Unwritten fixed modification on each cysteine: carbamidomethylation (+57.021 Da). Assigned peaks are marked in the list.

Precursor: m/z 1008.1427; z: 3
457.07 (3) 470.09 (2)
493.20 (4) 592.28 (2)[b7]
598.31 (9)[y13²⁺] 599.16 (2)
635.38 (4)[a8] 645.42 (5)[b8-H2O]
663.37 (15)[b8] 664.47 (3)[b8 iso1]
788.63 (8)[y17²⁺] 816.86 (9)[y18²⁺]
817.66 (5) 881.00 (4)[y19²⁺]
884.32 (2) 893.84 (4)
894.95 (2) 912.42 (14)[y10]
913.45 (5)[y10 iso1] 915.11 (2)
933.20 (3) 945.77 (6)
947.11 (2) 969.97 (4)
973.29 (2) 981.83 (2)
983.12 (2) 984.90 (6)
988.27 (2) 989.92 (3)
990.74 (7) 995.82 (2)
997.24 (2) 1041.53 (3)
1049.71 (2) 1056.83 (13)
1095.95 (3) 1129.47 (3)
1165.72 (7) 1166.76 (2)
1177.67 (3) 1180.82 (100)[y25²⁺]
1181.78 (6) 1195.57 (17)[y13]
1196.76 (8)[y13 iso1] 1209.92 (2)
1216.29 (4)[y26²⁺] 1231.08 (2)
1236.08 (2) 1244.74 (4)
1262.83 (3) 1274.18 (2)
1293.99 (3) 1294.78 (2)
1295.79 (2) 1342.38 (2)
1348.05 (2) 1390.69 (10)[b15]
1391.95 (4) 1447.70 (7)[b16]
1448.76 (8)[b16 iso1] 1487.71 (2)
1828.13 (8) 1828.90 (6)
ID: GLP[+15.9949]GPPGAP[+15.9949]GPQGFQGPPGEPGEPGGSGPMGPR - 15%; else GLPGPP[+15.9949]GAP[+15.9949]GPQGFQGPPGEPGEPGGSGPMGPR - 15%
These differ only in where the modification sits.

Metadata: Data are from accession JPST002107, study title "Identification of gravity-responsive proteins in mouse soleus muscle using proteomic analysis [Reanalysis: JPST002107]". Sample origin: Mus musculus. The sample: strain: C57BL/6J; material: soleus muscle; treatment: hypergravity. Proteolysis: trypsin. Instrument: LTQ Orbitrap Elite. Fragment tolerance: 0.5 m/z.